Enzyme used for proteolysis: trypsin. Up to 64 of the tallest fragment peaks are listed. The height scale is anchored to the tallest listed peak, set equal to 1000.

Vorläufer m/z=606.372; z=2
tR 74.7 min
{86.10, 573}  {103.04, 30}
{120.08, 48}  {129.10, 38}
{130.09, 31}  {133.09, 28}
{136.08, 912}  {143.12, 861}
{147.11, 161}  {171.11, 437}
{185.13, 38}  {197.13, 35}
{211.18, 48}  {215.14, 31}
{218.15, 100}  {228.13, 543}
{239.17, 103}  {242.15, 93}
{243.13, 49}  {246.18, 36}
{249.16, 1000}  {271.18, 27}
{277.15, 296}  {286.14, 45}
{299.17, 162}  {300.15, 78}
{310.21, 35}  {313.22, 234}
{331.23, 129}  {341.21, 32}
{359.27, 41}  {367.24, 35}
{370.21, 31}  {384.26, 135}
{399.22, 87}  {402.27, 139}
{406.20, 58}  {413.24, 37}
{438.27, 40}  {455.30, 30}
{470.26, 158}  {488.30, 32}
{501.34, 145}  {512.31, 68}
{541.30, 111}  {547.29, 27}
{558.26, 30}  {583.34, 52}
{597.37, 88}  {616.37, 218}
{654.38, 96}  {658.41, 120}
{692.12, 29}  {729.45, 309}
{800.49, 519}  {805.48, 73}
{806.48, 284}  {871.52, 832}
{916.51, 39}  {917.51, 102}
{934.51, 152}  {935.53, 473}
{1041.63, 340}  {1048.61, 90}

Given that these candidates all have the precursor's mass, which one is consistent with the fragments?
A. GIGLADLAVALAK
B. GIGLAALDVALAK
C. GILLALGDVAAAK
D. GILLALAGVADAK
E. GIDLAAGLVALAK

Candidate B, GIGLAALDVALAK. Series b and y, matched ions: 11 for A, 13 for B, 4 for C, 4 for D and 11 for E.

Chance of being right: 99%
Assigned peaks:
- 86.10: imm L/I
- 129.10: y1-18
- 130.09: y1-17
- 143.12: a2
- 147.11: y1
- 171.11: b2
- 185.13: int LA
- 218.15: y2
- 228.13: b3
- 242.15: int GLA
- 286.14: int DVA
- 300.15: int ALD
- 313.22: y3-18
- 331.23: y3
- 341.21: b4
- 384.26: y4-18
- 399.22: int ALDV
- 402.27: y4
- 501.34: y5
- 597.37: prec-18(2+)
- 616.37: y6
- 729.45: y7
- 800.49: y8
- 871.52: y9
- 1041.63: y11